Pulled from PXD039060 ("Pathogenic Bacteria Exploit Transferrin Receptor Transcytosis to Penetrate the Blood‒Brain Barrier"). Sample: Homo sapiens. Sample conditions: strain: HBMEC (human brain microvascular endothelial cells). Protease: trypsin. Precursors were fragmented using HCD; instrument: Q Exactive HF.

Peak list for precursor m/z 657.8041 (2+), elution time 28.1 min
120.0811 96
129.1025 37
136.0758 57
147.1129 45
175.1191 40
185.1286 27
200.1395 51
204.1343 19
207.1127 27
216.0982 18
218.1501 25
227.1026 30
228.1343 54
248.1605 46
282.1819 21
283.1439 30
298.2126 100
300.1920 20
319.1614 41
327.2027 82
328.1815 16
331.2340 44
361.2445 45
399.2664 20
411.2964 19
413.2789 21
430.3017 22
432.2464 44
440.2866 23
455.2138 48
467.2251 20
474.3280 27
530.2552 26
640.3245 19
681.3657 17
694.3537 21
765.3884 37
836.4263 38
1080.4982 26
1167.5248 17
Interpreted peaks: 175.1191 [y1 +R]; 467.2251 [y3 +YE]; 694.3537 [y5 +NI]; 765.3884 [y6 +A]; 836.4263 [y7 +A]; 1080.4982 [y9 +DE]; 1167.5248 [y10 +S]; 207.1127 [a2]; 120.0811 [Imm-F]; 136.0758 [Imm-Y]
What it could be:
  FSDEAANIYER: firm, 99%
Modified residues: none; Calculated mass: 1313.5888 Da; Mass error: +3.7 ppm; Explained intensity: 27%; Bonds covered: 7 of 10; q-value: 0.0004; Cleavage: one end was not made by the enzyme; Residues the ladder does not order: D3-E4, N7-I8, Y9-E10